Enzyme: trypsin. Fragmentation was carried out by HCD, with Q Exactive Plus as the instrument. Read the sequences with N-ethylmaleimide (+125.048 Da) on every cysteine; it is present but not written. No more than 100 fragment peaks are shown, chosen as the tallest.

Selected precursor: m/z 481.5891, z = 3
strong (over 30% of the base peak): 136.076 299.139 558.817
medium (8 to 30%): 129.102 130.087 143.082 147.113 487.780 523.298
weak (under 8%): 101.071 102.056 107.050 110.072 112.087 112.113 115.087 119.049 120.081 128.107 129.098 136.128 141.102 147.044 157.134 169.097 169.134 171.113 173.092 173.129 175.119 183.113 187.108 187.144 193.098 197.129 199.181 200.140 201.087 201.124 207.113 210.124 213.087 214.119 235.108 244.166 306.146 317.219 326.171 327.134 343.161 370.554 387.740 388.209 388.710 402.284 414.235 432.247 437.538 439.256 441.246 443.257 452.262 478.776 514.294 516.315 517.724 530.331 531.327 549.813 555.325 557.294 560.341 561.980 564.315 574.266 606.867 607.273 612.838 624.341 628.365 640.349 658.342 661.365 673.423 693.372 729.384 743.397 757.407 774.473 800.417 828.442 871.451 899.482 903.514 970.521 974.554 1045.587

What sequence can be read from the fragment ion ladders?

Precursor (3+) at m/z 481.5891: neutral mass 1441.745 Da.

The y ladder begins at 19.018 (water plus a proton) and is read from the C-terminus:
y1 147.113: +128.095 = K
y3 317.219: +170.106 = tentatively A + V, or G + L/I, order unknown
y4 432.247: +115.028 = D
y5 560.341: +128.094 = K
y6 673.423: +113.082 = L/I
y7 774.473: +101.050 = T
y8 903.514: +129.041 = E
y9 974.554: +71.040 = A
y10 1045.587: +71.033 = A
The whole peptide (MH+) lies 397.17 above the last y ion, matching an unread stretch

What the steps support is <gap 397.17>AAETLKD<gap 170.106>K; they leave the rest open. Mass does not tell L from I, so L stands for either.

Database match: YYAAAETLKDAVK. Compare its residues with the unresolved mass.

397.17 = YYA (calculated 397.164)
170.106 = AV (calculated 170.106)
The whole peptide comes to 1441.745 Da, against 1441.745 measured.

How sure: high, 99%
Ion assignments: immonium Y = 136.076 | a(2) = 299.139 | y(11)++ = 558.817 | y(10)++ = 523.298 | y(1)-H2O = 129.102 | y(1) = 147.113 | y(9)++ = 487.780 | internal AA = 143.082 | y(1)-NH3 = 130.087 | y(7) = 774.473 | y(12)++ = 640.349 | y(9) = 974.554 | internal AA-CO = 115.087 | b(2) = 327.134 | internal YA = 235.108 | y(8) = 903.514 | y(5) = 560.341 | internal YA-CO = 207.113 | y(6) = 673.423 | internal YAA = 306.146 | y(3) = 317.219 | internal AAA = 214.119 | y(11)-H2O++ = 549.813 | y(10) = 1045.587 | y(8)++ = 452.262 | y(8)-H2O++ = 443.257 | internal AE = 201.087 | y(4) = 432.247 | immonium E = 102.056 | internal AAAE = 343.161 | y(4)-H2O = 414.235 | y(10)-H2O++ = 514.294 | y(7)++ = 387.740 | internal AE-CO = 173.092 | y(9)-H2O++ = 478.776 | internal AV = 171.113